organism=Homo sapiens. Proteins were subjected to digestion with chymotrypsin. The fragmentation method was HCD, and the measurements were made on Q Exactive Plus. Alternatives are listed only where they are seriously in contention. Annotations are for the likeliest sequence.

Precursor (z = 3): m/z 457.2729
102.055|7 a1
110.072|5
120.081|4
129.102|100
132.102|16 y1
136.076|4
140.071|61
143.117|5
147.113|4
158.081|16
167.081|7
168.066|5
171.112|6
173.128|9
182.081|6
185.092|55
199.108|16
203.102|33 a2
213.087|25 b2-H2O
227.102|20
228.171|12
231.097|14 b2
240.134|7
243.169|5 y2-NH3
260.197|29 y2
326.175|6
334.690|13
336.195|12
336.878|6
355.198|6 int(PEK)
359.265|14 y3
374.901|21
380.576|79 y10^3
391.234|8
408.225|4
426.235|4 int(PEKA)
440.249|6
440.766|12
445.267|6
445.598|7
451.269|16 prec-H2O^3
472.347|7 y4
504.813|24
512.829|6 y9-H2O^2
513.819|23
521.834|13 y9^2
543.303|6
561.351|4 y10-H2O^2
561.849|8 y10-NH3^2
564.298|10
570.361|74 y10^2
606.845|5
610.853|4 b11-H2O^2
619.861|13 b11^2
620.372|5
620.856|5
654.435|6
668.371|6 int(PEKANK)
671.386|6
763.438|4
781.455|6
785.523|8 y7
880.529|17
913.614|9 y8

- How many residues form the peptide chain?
  12 residues long.

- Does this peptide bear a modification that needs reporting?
  Modifications to report: none.

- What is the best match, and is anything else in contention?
  ETPEKANKIVKL
Posterior probability: 0.99